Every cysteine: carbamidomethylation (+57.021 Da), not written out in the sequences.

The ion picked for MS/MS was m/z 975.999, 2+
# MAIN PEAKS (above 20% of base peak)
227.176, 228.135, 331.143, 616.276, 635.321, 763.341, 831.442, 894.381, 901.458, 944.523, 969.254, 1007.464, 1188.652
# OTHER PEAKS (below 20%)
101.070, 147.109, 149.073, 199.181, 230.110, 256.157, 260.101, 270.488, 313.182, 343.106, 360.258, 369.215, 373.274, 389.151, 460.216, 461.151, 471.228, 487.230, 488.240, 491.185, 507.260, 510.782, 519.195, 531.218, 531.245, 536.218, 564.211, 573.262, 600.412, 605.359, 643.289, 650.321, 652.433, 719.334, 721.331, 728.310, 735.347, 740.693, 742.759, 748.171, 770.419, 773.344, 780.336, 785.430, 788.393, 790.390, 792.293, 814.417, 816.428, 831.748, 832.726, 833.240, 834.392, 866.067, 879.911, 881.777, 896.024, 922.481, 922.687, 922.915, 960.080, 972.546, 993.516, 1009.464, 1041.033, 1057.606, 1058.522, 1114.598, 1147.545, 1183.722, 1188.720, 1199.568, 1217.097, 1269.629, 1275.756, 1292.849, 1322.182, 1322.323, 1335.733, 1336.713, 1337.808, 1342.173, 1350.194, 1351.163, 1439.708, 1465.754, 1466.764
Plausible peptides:
1. (carb)-LAMQEFMILPVGAANFR (0.90)
Modified residues: carbamylation on the N-terminus
Molecular formula: C88H139N23O23S2
Calculated monoisotopic mass: 1949.9856 Da
Explained intensity: 49%
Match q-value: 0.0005
From protein: Alpha-enolase (ENO1, P06733)
Position in protein: 163-179
Neutral mass: 1949.983 Da
Order not fixed by the main ion series: L1-A2, M3-Q4, P10-V11, G12-A13, A14-R17
Fragment assignments: 507.260 [y4]; 635.321 [y6]; 831.442 [y8]; 944.523 [y9]; 1057.606 [y10]; 1188.652 [y11]; 1335.733 [y12]; 228.135 [b2]; 487.230 [b4]; 616.276 [b5]; 763.341 [b6]; 894.381 [b7]; 1007.464 [b8]; 814.417 [y8-NH3]; 788.393 [y14-NH3 2+]; 735.347 [a6]; 199.181 [IL-CO internal]; 227.176 [IL internal]; 331.143 [AMQ internal]; 536.218 [MQEF internal]; 101.070 [Imm-Q]

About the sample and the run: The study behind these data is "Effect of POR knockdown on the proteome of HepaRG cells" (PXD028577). Source species: Homo sapiens. The sample: strain: HepaRG; material: differentiated HepaRG cells. The peptides result from digestion with trypsin. The data come from 6550 iFunnel Q-TOF LC/MS.